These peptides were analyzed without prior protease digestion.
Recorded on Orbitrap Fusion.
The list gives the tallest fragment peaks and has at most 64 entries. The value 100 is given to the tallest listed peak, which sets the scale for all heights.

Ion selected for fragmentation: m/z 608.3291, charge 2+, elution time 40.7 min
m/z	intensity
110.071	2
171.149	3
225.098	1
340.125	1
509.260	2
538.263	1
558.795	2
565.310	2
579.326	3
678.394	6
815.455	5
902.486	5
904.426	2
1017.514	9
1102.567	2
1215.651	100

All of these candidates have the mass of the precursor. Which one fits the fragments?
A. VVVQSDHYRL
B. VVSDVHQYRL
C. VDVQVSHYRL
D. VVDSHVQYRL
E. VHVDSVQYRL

Answer: D (VVDSHVQYRL). Ion types: b and y; matched: 3 for A, 5 for B, 2 for C, 8 for D and 4 for E.

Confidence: 99%
Marked peaks:
imm H	110.071
a2	171.149
internal-DSH	340.125
y8^2	509.260
b5	538.263
y9^2	558.795
y4	579.326
y5	678.394
y6	815.455
y7	902.486
y8	1017.514
precursor	1215.651